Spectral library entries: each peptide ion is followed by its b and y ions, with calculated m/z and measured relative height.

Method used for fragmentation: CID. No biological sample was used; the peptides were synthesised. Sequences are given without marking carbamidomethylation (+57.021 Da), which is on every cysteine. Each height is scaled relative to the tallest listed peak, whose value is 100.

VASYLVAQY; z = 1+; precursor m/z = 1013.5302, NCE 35
381.177	2	y(3)
480.245	5	y(4)
534.292	23	b(5)
593.329	6	y(5)
633.361	37	b(6)
704.398	35	b(7)
756.393	5	y(6)
832.456	100	b(8)
843.425	5	y(7)
914.462	2	y(8)

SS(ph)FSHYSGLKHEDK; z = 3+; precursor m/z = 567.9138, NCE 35
262.140	13	y(2)
264.624	2	y(4)++
391.182	1	y(3)
457.241	2	y(8)++
467.161	1	b(8)++
523.703	100	b(9)++
528.241	5	y(4)
538.772	7	y(9)++
607.302	4	y(10)++
650.818	10	y(11)++
656.336	2	y(5)
720.801	18	b(12)++
724.352	5	y(12)++
778.314	5	b(13)++
807.851	2	y(13)++

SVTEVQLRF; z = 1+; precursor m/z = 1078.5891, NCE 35
417.198	3	b(4)
435.271	5	y(3)
516.266	13	b(5)
563.330	8	y(4)
644.325	8	b(6)
662.398	100	y(5)
757.409	11	b(7)
791.441	5	y(6)
892.489	3	y(7)
913.510	76	b(8)
991.557	5	y(8)

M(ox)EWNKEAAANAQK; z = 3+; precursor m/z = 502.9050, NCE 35
147.113	3	y(1)
230.629	2	y(4)++
266.148	6	y(5)++
275.171	5	y(2)
277.085	12	b(2)
301.666	12	y(6)++
337.185	9	y(7)++
346.208	11	y(3)
353.155	5	b(5)++
401.706	6	y(8)++
417.676	64	b(6)++
453.195	81	b(7)++
460.251	72	y(4)
463.165	19	b(3)
465.754	11	y(9)++
488.713	39	b(8)++
522.775	16	y(10)++
524.232	22	b(9)++
531.289	100	y(5)
577.208	22	b(4)
581.253	9	b(10)++
602.326	91	y(6)
615.815	88	y(11)++
616.772	30	b(11)++
673.363	70	y(7)
680.801	28	b(12)++
705.302	9	b(5)
802.405	11	y(8)
834.345	16	b(6)
905.382	12	b(7)
976.419	6	b(8)
1047.456	3	b(9)